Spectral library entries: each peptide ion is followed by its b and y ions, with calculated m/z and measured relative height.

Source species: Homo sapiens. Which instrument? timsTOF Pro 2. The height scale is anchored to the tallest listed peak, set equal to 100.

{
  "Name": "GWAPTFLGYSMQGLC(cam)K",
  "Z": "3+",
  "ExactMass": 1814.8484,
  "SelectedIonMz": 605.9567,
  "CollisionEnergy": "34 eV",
  "mz_array": [244.108, 307.143, 315.145, 412.194, 412.198, 420.228, 477.249, 513.246, 605.308, 660.314, 736.348, 751.363, 773.398, 786.881, 823.380, 830.420, 986.443, 1043.465, 1080.515, 1156.549, 1303.617, 1404.665],
  "intensity_array": [39, 4, 32, 25, 40, 21, 100, 44, 63, 55, 48, 57, 16, 29, 51, 64, 21, 58, 32, 32, 23, 15],
  "annotation": ["b(2)", "y(2)", "b(3)", "y(7)^2", "b(4)", "y(3)", "y(4)", "b(5)", "y(5)", "b(6)", "y(6)", "y(13)^2", "b(7)", "y(14)^2", "y(7)", "b(8)", "y(8)", "y(9)", "b(10)", "y(10)", "y(11)", "y(12)"]
}

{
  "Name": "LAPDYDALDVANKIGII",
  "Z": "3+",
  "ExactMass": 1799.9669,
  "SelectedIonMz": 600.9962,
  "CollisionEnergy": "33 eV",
  "mz_array": [543.386, 657.429, 675.298, 728.466, 746.336, 827.535, 859.420, 942.562, 974.447, 1073.515],
  "intensity_array": [34, 36, 47, 100, 37, 35, 27, 55, 40, 65],
  "annotation": ["y(5)", "y(6)", "b(6)", "y(7)", "b(7)", "y(8)", "b(8)", "y(9)", "b(9)", "b(10)"]
}

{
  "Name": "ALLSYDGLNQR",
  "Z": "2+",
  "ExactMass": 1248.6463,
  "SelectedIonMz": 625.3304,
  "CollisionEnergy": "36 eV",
  "mz_array": [298.213, 385.245, 417.220, 530.305, 587.326, 702.353, 865.416, 952.448, 1065.532, 1178.616],
  "intensity_array": [12, 32, 16, 4, 77, 97, 56, 100, 31, 9],
  "annotation": ["b(3)", "b(4)", "y(3)", "y(4)", "y(5)", "y(6)", "y(7)", "y(8)", "y(9)", "y(10)"]
}

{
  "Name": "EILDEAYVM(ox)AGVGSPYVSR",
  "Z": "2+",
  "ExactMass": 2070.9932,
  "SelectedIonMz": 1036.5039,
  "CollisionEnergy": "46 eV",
  "mz_array": [243.134, 262.151, 356.218, 361.219, 471.245, 524.283, 600.288, 621.336, 671.325, 708.367, 765.389, 834.388, 864.457, 921.479, 933.456, 992.516, 1080.492, 1139.551, 1151.529, 1238.620, 1307.619, 1401.683, 1451.672, 1472.720],
  "intensity_array": [56, 28, 50, 47, 28, 40, 32, 53, 67, 45, 100, 33, 30, 20, 30, 25, 28, 68, 32, 17, 17, 4, 11, 24],
  "annotation": ["b(2)", "y(2)", "b(3)", "y(3)", "b(4)", "y(4)", "b(5)", "y(5)", "b(6)", "y(6)", "y(7)", "b(7)", "y(8)", "y(9)", "b(8)", "y(10)", "b(9)", "y(11)", "b(10)", "y(12)", "b(12)", "y(13)", "b(14)", "y(14)"]
}

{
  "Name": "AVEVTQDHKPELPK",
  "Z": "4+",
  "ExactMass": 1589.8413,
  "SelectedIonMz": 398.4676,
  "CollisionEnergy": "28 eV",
  "mz_array": [244.166, 357.250, 399.224, 482.267, 546.296, 646.354, 760.409],
  "intensity_array": [23, 97, 69, 65, 100, 36, 20],
  "annotation": ["y(2)", "y(3)", "b(4)", "y(8)^2", "y(9)^2", "y(11)^2", "y(13)^2"]
}

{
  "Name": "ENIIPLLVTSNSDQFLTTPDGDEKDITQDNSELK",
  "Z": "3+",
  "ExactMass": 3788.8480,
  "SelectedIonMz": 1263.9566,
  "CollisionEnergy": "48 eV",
  "mz_array": [244.093, 357.177, 470.261, 793.482, 1080.630, 1449.660, 1671.859],
  "intensity_array": [93, 100, 54, 61, 50, 49, 7],
  "annotation": ["b(2)", "b(3)", "b(4)", "b(7)", "b(10)", "y(26)^2", "b(15)"]
}

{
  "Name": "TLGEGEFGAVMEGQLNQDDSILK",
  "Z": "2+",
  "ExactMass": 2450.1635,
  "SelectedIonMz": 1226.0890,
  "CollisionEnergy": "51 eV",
  "mz_array": [460.313, 690.367, 734.336, 862.394, 961.463, 1045.552, 1406.626],
  "intensity_array": [77, 43, 51, 71, 73, 100, 86],
  "annotation": ["y(4)", "y(6)", "b(7)", "b(9)", "b(10)", "y(9)", "b(14)"]
}

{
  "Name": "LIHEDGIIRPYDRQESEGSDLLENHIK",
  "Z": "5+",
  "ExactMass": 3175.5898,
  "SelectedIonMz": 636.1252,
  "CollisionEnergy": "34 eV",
  "mz_array": [364.234, 397.256, 511.299, 640.341, 711.872, 753.425, 866.509, 877.937, 1156.051],
  "intensity_array": [67, 65, 72, 100, 70, 50, 41, 56, 28],
  "annotation": ["b(3)", "y(3)", "y(4)", "y(5)", "b(12)^2", "y(6)", "y(7)", "y(15)^2", "b(20)^2"]
}